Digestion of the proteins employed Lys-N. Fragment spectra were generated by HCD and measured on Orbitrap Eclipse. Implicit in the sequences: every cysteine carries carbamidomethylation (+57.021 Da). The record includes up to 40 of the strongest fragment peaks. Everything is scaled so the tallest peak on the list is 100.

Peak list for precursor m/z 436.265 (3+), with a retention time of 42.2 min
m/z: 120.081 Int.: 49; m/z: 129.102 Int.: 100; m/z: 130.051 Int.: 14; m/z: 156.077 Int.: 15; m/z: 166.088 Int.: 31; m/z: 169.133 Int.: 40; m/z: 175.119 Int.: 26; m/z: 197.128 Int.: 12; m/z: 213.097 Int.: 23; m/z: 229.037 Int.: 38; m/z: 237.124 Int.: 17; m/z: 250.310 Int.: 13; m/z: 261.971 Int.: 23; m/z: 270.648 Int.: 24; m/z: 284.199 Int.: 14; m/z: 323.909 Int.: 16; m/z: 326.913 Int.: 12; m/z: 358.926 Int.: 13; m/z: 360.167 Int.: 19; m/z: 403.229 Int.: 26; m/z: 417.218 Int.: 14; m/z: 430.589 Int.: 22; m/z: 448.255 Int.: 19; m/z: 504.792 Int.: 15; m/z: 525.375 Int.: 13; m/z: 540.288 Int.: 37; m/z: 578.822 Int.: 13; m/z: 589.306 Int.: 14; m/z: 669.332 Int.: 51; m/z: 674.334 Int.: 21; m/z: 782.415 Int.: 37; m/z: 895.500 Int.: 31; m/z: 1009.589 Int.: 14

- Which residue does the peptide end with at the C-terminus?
  It is arginine (R).

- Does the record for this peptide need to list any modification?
  No reportable modification.

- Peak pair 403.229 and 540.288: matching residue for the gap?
  It works out to 137.059, which fits histidine (H) (residue mass 137.059).

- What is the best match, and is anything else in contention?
  KAVLLLEHVER
Match confidence: confident, 99%
Other candidates: none close

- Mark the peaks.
  175.119 -> y1, 270.648 -> y4++, 284.199 -> int AVL, 403.229 -> y3, 430.589 -> prec-NH3+++, 448.255 -> y7++, 504.792 -> y8++, 525.375 -> b5, 540.288 -> y4, 669.332 -> y5, 782.415 -> y6, 895.500 -> y7

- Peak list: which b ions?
  b5.

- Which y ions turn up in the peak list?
  y1, y3, y4, y5, y6, y7 and y8.

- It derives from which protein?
  Long-chain-fatty-acid--CoA ligase 6 (ACSL6, Q9UKU0), residues 205 to 215.